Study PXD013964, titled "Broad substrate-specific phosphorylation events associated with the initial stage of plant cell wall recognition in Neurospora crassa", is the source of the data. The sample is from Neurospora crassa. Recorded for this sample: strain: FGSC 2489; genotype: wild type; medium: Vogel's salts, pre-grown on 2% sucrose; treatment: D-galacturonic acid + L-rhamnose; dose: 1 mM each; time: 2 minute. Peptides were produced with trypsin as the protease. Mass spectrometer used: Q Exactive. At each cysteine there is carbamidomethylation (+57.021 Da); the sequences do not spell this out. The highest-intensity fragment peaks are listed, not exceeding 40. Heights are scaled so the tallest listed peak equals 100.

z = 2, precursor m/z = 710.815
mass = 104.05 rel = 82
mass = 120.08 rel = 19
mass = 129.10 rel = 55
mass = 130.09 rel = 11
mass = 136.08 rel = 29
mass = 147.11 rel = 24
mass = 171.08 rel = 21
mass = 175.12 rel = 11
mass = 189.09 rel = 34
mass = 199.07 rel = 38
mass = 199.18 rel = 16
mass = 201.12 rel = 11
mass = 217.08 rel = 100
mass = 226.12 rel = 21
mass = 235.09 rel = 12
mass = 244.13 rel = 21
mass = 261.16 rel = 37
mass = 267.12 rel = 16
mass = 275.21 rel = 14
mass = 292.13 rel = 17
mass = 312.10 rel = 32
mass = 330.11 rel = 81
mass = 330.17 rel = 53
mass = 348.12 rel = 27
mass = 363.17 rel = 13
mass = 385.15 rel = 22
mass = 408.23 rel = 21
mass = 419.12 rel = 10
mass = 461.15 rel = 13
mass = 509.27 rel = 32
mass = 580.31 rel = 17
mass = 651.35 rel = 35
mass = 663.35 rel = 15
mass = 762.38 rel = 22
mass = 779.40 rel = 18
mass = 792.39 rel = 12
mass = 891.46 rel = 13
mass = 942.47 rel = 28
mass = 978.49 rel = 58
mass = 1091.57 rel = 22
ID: ESMMYQAATFNK
Assignment confidence: almost certain
Close rivals: none found
Modifications: none
Theoretical neutral mass: 1419.6163 Da
Bond coverage: 10 of 11
Protein: Mitochondrial-processing peptidase subunit alpha (mpp, P23955)
Taxon: Neurospora crassa
Order not shown by the fragments: E1-S2
Assignments:
m/z 104.05: imm. M
m/z 120.08: imm. F
m/z 129.10: y(1)-H2O
m/z 130.09: y(1)-NH3
m/z 136.08: imm. Y
m/z 147.11: y(1)
m/z 189.09: a(2)
m/z 199.07: b(2)-H2O
m/z 217.08: b(2)
m/z 244.13: y(2)-NH3
m/z 261.16: y(2)
m/z 292.13: YQ internal
m/z 330.11: b(3)-H2O
m/z 348.12: b(3)
m/z 363.17: YQA internal
m/z 408.23: y(3)
m/z 461.15: b(4)-H2O
m/z 509.27: y(4)
m/z 580.31: y(5)
m/z 651.35: y(6)
m/z 762.38: y(7)-NH3
m/z 779.40: y(7)
m/z 942.47: y(8)